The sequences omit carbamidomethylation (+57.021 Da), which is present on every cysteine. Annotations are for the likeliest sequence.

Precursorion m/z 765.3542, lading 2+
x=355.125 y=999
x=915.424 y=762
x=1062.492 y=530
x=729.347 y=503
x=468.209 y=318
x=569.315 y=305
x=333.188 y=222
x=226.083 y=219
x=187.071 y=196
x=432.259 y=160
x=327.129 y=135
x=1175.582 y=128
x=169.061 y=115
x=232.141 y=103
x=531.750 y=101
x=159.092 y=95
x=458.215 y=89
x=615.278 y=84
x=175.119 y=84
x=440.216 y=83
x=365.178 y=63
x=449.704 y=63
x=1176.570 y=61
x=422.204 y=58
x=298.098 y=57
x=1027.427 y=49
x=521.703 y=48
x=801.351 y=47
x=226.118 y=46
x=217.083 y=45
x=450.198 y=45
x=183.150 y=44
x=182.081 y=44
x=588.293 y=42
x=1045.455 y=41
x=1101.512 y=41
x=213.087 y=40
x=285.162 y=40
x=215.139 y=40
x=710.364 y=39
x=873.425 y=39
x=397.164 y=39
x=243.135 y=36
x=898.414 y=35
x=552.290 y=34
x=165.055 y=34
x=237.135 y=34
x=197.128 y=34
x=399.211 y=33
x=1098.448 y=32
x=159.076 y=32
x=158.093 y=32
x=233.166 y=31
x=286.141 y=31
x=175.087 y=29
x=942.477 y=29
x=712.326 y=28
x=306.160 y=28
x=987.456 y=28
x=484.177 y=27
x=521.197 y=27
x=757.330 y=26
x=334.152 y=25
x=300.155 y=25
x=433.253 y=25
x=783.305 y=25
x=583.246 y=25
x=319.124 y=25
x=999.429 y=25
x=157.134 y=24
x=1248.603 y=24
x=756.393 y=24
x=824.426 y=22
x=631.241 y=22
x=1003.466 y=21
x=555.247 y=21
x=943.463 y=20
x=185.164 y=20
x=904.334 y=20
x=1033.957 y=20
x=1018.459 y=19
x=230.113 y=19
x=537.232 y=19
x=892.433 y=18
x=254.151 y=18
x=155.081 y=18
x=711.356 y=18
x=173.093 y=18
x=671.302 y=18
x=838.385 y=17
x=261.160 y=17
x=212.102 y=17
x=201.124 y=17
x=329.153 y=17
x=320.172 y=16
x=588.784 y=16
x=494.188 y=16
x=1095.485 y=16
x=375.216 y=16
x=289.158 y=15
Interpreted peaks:
y1: 175.119
y2: 232.141
y3: 333.188
y4: 432.259
y5: 569.315
y6: 729.347
y6++: 365.178
y7: 915.424
y7++: 458.215
y8: 1062.492
y8++: 531.750
y9: 1175.582
y9++: 588.293
b2: 169.061
b3: 226.083
b4: 355.125
b5: 468.209
b6: 615.278
b7: 801.351
b9: 1098.448
y1-NH3: 158.093
y5-NH3: 552.290
y6-NH3: 712.326
y7-NH3++: 449.704
b5-H2O: 450.198
a4: 327.129
a5: 440.216
int TG: 159.076
int GE: 187.071
int VT: 201.124
int EL-CO: 215.139
int LF-CO: 233.166
int HV: 237.135
int EL: 243.135
int LF: 261.160
int CH: 298.098
int GEL: 300.155
int FW-CO: 306.160
int FW: 334.152
int CHV: 397.164
int WCH: 484.177
int FWC: 494.188
int WCHV: 583.246
int FWCH: 631.241
imm(W): 159.092
Call: AN[Ammonia-loss]GELFWCHVTGR
Confidence: 75%
Measured neutral mass: 1528.694 Da

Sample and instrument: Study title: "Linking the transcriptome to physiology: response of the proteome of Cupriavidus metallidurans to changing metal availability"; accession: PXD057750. The sample originates from Cupriavidus metallidurans CH34. Sample details: medium: Tris-buffered mineral salt medium with sodium gluconate. Proteolytic enzyme: trypsin. Tandem mass spectra were obtained on Orbitrap Exploris 480 by means of HCD fragmentation.